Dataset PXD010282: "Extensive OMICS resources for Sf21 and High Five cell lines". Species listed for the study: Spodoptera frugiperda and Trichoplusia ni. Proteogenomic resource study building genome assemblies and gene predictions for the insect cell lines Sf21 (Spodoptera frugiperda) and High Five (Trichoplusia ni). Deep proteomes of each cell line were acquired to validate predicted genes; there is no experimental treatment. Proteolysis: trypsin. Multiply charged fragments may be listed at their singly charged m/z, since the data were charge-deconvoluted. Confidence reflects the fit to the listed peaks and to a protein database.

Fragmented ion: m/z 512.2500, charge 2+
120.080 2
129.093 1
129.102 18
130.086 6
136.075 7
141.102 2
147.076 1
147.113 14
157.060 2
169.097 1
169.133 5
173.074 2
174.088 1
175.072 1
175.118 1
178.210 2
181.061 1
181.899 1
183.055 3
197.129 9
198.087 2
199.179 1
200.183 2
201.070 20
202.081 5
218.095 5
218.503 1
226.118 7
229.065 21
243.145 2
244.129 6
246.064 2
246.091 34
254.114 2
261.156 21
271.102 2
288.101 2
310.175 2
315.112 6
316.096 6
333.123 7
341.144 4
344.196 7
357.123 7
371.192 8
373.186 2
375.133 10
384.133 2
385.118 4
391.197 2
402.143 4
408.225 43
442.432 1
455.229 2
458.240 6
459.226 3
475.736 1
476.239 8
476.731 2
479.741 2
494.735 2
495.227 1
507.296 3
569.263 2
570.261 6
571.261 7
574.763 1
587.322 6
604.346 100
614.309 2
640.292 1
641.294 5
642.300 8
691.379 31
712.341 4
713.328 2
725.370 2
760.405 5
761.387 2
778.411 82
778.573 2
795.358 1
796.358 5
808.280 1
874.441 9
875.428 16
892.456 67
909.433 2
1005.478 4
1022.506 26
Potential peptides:
1. MNSSPVFNK [0.99]
PTMs: none | Formula: C44H70N12O14S | Precursor mass error: -0.1 ppm | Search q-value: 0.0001 | Precursor neutral mass: 1022.485 Da | Order taken from the database: none
Identified fragments: 147.113 y1, 261.156 y2, 408.225 y3, 507.296 y4, 604.346 y5, 691.379 y6, 778.411 y7, 892.456 y8, 246.091 b2, 333.123 b3, 129.102 y1-H2O, 130.086 y1-NH3, 243.145 y2-H2O, 244.129 y2-NH3, 391.197 y3-NH3, 587.322 y5-NH3, 760.405 y7-H2O, 761.387 y7-NH3, 874.441 y8-H2O, 875.428 y8-NH3, 229.065 b2-NH3, 315.112 b3-H2O, 316.096 b3-NH3, 402.143 b4-H2O, 218.095 a2, 147.076 int SS-CO, 157.060 int SS-H2O, 169.133 int PV-CO, 174.088 int NS-CO, 175.072 int SS, 197.129 int PV, 202.081 int NS, 344.196 int PVF, 371.192 int SSPV, 458.240 int PVFN, 120.080 imm(F)